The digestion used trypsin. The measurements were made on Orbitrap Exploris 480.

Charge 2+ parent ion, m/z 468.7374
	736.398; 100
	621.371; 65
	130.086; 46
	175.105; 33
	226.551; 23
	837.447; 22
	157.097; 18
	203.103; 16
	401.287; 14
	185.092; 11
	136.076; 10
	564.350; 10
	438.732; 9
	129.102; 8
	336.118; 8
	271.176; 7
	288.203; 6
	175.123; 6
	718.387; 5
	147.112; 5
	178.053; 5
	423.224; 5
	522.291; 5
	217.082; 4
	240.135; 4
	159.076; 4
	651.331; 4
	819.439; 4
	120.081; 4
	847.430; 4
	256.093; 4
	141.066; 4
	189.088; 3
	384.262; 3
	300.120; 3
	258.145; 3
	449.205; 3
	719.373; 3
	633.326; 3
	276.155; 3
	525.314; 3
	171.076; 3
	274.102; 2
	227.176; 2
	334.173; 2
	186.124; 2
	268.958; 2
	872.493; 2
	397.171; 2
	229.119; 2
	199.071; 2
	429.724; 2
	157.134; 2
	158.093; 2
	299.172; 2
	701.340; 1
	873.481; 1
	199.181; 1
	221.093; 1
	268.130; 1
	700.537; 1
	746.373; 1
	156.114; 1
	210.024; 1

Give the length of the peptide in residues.
8 residues in total.

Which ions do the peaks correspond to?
{"120.081": "imm F", "129.102": "y_1-H2O", "130.086": "y_1-NH3", "147.112": "y_1", "159.076": "a_2", "258.145": "a_3", "268.130": "b_3-H2O", "276.155": "y_2", "397.171": "b_4-H2O", "423.224": "y_3", "522.291": "y_4", "633.326": "y_5-H2O", "651.331": "y_5"}

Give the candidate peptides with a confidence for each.
EGVEVFEK
Confidence: secure, 99%
Also possible: none in contention